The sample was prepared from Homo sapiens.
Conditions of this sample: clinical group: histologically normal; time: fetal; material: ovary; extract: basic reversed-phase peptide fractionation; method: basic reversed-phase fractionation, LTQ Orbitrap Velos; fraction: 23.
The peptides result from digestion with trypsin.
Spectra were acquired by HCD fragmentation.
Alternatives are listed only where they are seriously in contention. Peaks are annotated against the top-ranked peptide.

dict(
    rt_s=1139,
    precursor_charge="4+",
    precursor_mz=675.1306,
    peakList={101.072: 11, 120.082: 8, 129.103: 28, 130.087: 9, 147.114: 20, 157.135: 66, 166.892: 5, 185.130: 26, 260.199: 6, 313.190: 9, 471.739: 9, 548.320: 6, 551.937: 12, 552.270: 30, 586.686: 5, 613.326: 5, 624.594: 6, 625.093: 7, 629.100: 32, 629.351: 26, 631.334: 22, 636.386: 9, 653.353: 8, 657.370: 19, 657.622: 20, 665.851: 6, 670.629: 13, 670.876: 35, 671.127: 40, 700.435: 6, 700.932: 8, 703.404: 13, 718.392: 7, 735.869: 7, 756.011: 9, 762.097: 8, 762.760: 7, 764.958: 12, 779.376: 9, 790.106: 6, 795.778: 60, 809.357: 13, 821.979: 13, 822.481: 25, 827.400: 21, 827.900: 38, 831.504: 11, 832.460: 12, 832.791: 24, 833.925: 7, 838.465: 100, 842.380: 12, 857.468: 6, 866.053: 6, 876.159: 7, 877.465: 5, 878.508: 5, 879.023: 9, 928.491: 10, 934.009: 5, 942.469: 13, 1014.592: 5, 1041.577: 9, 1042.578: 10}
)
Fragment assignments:
mz,ion
147.114,y1
260.199,y2
703.404,y6
831.504,y7
636.386,y11(2+)
700.435,y12(2+)
764.958,y13(2+)
821.979,y14(2+)
548.320,y14(3+)
762.097,y19(3+)
795.778,y20(3+)
838.465,y21(3+)
629.100,y21(4+)
876.159,y22(3+)
657.370,y22(4+)
185.130,b2
313.190,b3
942.469,b8
471.739,b8(2+)
877.465,b15(2+)
934.009,b16(2+)
129.103,y1-18
130.087,y1-17
157.135,a2
670.629,prec-18(4+)
670.876,prec-17(4+)
101.072,Q immonium
629.351,y21(4+)+i
657.622,y22(4+)+i
671.127,prec-17(4+)+i
700.932,y12(2+)+i
822.481,y14(2+)+i
Ranking: {"ALQTERNELNEKVEVLKEQVSIK": 0.99}
Elemental formula: C116H201N33O40
Error: +8.3 ppm
Explained intensity: 66%
Cleavages seen: 14 of 22
Neutral mass: 2696.493 Da